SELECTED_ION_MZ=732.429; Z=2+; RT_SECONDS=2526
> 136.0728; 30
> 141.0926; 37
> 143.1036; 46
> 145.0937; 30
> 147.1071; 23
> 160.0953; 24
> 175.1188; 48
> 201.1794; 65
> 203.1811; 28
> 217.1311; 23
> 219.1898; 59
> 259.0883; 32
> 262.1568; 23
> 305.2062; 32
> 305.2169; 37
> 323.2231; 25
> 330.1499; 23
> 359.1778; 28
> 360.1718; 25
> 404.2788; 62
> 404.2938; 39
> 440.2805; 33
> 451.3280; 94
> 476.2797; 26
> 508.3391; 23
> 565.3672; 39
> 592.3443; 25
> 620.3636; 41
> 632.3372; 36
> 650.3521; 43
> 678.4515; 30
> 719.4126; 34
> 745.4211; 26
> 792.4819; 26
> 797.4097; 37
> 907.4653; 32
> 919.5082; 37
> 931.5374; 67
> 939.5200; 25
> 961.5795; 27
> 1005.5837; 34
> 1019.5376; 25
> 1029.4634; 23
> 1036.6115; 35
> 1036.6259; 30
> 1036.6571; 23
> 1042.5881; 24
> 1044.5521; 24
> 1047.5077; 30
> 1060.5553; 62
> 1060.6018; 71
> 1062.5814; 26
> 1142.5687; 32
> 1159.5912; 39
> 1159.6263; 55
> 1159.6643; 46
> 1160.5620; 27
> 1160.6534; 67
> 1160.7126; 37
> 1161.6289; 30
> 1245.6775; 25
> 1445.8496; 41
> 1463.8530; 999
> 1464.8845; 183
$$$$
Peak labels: 175.12 [y1] | 632.34 [y5] | 745.42 [y6] | 931.54 [y8] | 1060.56 [y9] | 404.28 [b1] | 620.36 [b3] | 719.41 [b4] | 1062.58 [b7]
Best hit: [iTRAQ8plex]-VESVLETLNR [probable]
Modified residues: an iTRAQ 8-plex tag on the N-terminus; Elemental formula: C56[13C]7H110N17[15N]O21; Calculated monoisotopic mass: 1462.8298 Da; Matched intensity: 12%; Bonds covered: 7 of 9; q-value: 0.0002; Protein: BRO1 domain-containing protein (Ahy_A02g009722, A0A445EHW1)

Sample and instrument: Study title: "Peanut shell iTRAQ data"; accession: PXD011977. Organism(s): Arachis hypogaea. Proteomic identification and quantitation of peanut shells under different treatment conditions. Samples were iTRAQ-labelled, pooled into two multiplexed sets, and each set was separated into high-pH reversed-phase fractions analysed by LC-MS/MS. The sample: run type: fraction series; material: shell; extract: high-pH reversed-phase peptide fraction; itraq channels: mixed treatment conditions. Cleavage enzyme: trypsin. Spectra were acquired on TripleTOF 5600.